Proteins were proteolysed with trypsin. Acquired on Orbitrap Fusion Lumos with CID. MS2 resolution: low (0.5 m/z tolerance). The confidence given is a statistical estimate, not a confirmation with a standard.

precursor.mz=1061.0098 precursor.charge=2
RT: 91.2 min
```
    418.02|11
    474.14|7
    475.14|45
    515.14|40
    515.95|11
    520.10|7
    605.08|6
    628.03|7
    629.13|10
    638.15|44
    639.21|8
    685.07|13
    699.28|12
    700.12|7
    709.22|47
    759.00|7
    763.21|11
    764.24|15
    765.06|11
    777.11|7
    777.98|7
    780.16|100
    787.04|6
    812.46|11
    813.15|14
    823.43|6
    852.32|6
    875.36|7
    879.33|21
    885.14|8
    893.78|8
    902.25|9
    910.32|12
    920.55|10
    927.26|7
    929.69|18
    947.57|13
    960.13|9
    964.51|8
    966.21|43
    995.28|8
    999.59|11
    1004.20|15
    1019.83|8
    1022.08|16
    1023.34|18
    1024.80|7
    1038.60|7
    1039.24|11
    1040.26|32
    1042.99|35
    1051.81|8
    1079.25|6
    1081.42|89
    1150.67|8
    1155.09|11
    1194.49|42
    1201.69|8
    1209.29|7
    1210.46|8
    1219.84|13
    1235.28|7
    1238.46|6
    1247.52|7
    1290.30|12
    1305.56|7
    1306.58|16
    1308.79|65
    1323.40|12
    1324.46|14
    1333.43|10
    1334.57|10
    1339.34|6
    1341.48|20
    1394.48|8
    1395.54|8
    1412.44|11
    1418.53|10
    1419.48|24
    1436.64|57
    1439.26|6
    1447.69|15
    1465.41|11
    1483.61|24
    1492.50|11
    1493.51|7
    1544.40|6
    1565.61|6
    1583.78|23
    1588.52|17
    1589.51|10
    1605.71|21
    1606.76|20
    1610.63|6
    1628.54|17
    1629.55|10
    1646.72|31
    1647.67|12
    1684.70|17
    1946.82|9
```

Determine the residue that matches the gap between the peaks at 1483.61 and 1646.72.
The spacing of 163.11 matches tyrosine (Y), whose residue mass is 163.06.

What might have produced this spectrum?
FDSSTFQNIDSVAAYGTAVK, 99%

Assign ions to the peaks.
418.02: y4+
475.14: y5+
638.15: y6+
709.22: y7+
780.16: y8+
879.33: y9+
966.21: y10+
1081.42: y11+
1194.49: y12+
1308.79: y13+
1436.64: y14+
1583.78: y15+
1684.70: y16+
685.07: b6+
813.15: b7+
927.26: b8+
1040.26: b9+
1341.48: b12+
1412.44: b13+
1483.61: b14+
1646.72: b15+
763.21: y8-NH3+
1418.53: y14-H2O+
1419.48: y14-NH3+
1565.61: y15-H2O+
520.10: b5-H2O+
910.32: b8-NH3+
1023.34: b9-NH3+
1323.40: b12-H2O+
1324.46: b12-NH3+
1394.48: b13-H2O+
1465.41: b14-H2O+
1628.54: b15-H2O+
1946.82: a19+
1051.81: p-H2O++
639.21: y6+ 13C
1647.67: b15+ 13C

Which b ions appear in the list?
b6, b7, b8, b9, b12, b13, b14 and b15.

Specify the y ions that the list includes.
y4, y5, y6, y7, y8, y9, y10, y11, y12, y13, y14, y15 and y16.